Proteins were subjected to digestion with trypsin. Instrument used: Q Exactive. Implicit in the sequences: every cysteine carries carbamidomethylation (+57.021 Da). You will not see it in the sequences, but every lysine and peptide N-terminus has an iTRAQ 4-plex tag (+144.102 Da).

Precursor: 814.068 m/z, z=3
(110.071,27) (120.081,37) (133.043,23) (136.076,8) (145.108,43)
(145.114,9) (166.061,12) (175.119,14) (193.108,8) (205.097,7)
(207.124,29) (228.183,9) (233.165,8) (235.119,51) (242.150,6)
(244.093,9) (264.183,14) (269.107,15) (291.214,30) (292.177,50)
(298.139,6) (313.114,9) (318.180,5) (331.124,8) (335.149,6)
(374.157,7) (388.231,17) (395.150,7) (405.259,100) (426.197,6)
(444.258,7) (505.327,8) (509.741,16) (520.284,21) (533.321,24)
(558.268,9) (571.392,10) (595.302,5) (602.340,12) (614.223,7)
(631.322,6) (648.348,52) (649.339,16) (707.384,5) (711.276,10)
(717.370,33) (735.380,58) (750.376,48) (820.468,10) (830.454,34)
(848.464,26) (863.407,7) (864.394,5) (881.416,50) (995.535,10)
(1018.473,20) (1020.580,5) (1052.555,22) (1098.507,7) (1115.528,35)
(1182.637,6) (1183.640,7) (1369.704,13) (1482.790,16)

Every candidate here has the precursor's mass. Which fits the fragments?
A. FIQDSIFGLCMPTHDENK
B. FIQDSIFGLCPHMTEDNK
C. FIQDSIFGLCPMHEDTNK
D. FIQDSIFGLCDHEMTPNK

Option B, FIQDSIFGLCPHMTEDNK. Ion matches (b and y): 13 for A, 16 for B, 14 for C and 12 for D.

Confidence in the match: very strong, 99%
Peak annotations:
- b2, 405.259
- b5, 735.380
- b4, 648.348
- internal-PH, 235.119
- b1, 292.177
- y6, 881.416
- y5, 750.376
- intact tag, 145.108
- imm F, 120.081
- y8, 1115.528
- b6-H2O, 830.454
- b5-H2O, 717.370
- y1, 291.214
- internal-PH-CO, 207.124
- imm H, 110.071
- b6, 848.464
- b3, 533.321
- imm C(cam), 133.043
- b8, 1052.555
- y3, 520.284
- y7, 1018.473
- y2-NH3, 388.231
- y7^2+, 509.741
- internal-HM, 269.107
- a1, 264.183
- a6, 820.468
- b7, 995.535
- internal-PHMTED, 711.276
- y8^2+, 558.268
- internal-QDS-H2O, 313.114
- internal-QD, 244.093
- internal-QDS, 331.124
- a3, 505.327
- internal-CPH, 395.150
- internal-FG, 205.097
- y8-NH3, 1098.507
- y6-H2O, 863.407
- internal-IQ, 242.150
- b4-NH3, 631.322
- y6-NH3, 864.394
- a5, 707.384
- internal-IFG, 318.180